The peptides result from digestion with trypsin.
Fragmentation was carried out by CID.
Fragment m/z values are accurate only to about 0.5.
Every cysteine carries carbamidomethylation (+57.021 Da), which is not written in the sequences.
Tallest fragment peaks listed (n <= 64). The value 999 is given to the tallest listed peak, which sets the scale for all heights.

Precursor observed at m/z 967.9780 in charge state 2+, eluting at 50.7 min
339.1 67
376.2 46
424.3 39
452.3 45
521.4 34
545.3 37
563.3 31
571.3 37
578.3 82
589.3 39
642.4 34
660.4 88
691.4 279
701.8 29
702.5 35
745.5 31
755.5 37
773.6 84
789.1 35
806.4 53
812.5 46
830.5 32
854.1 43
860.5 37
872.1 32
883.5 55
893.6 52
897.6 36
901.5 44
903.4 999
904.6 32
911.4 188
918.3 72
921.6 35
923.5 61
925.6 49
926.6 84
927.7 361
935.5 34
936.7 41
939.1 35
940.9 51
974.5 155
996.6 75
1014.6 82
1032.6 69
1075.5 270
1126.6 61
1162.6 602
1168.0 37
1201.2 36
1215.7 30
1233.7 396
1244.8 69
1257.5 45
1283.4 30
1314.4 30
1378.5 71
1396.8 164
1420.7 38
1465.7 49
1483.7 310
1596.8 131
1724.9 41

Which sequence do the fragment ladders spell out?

Precursor m/z = 967.9780, charge = 2+, neutral mass = 1933.941 Da.

Beginning at water plus a proton (19.018), read the y ions from the C-terminus:
y(n) 376.2: +357.2 = a stretch that the mass alone does not identify
y(n) 578.3: +202.1 = a gap, perhaps A + M, or D + S, or T + T
y(n) 691.4: +113.1 = L/I
y(n) 806.4: +115.0 = D
y(n) 903.4: +97.0 = P
y(n) 974.5: +71.1 = A
y(n) 1075.5: +101.0 = T
y(n) 1162.6: +87.1 = S
y(n) 1233.7: +71.1 = A
y(n) 1396.8: +163.1 = Y
y(n) 1483.7: +86.9 = S
y(n) 1596.8: +113.1 = L/I
y(n) 1724.9: +128.1 = K/Q
From the last y ion to the whole peptide (MH+): 210.0 = a gap, perhaps L/I + P

b-ion ladder, read starting at the N-terminus, from a single proton (1.007):
b(n) 339.1: +338.1 = a stretch that the mass alone does not identify
b(n) 452.3: +113.2 = L/I
b(n) 702.5: +250.2 = a gap, perhaps H + L/I, or S + Y
b(n) 773.6: +71.1 = A
b(n) 860.5: +86.9 = S
b(n) 1032.6: +172.1 = a gap, perhaps A + T, or D + G
b(n) 1244.8: +212.2 = a gap, perhaps D + P, or L/I + V

So far the sequence reads [210.0 Da](K/Q)LSYASTAPDL[202.1 Da][357.2 Da], with masses in place of the unread parts. L is written for L/I.

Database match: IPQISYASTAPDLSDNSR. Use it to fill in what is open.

IP accounts for the 210.0 gap (calc. 210.137).
SD accounts for the 202.1 gap (calc. 202.059).
NSR accounts for the 357.2 gap (calc. 357.176).
Its calculated mass is 1933.938 Da, and the precursor gives 1933.941.

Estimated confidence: very high, 99%
Fragment annotation:
mz,ion
339.1,b3+
376.2,y3+
424.3,a4+
452.3,b4+
521.4,b5-H2O+
578.3,y5+
691.4,y6+
702.5,b6+
745.5,a7+
755.5,b7-H2O+
773.6,b7+
806.4,y7+
860.5,b8+
903.4,y8+
911.4,y17++
974.5,y9+
1014.6,b10-H2O+
1032.6,b10+
1075.5,y10+
1162.6,y11+
1215.7,y12-H2O+
1233.7,y12+
1244.8,b12+
1396.8,y13+
1465.7,y14-H2O+
1483.7,y14+
1596.8,y15+
1724.9,y16+